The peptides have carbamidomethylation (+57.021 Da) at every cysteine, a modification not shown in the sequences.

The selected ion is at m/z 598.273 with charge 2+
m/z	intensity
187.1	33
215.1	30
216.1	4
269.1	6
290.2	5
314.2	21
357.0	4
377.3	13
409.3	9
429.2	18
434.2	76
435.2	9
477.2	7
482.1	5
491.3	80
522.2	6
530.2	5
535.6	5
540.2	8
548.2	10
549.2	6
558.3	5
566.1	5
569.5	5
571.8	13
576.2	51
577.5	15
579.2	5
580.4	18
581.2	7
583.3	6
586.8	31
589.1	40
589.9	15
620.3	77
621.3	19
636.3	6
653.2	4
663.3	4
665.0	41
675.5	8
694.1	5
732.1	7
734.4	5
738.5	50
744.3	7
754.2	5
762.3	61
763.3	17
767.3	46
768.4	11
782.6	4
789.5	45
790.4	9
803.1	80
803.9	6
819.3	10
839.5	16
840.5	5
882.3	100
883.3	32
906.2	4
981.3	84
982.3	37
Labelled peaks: {"290.2": "y2", "377.3": "y3", "434.2": "y4", "620.3": "y5", "767.3": "y6", "882.3": "y7", "981.3": "y8", "491.3": "y8 2+", "215.1": "b2", "314.2": "b3", "429.2": "b4", "576.2": "b5", "762.3": "b6", "819.3": "b7", "906.2": "b8", "558.3": "b5-H2O", "744.3": "b6-H2O", "187.1": "a2", "734.4": "a6", "589.1": "precursor-H2O 2+", "435.2": "y4 iso1", "621.3": "y5 iso1", "763.3": "b6 iso1", "768.4": "y6 iso1", "883.3": "y7 iso1", "982.3": "y8 iso1"}
Best candidate: DVVDFWGSDR, probability 0.99
Modifications: none
Formula: C53H74N14O18
Calculated monoisotopic mass: 1194.5306 Da
Matched intensity: 65%
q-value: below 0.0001
Precursor neutral mass: 1194.531 Da
Order not fixed by the main ion series: D1-V2, D9-R10

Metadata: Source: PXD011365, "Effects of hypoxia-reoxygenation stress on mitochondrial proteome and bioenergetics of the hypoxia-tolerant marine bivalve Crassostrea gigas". The sample comes from Magallana gigas. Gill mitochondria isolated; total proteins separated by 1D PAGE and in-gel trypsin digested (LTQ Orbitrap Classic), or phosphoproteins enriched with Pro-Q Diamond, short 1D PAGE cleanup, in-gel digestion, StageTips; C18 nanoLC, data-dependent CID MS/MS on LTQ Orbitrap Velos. Recorded for this sample: material: gill mitochondria; extract: phosphoprotein-enriched mitochondrial proteins. Peptides were generated by digestion with trypsin. Fragments were measured at unit resolution, so match them within 0.5 m/z.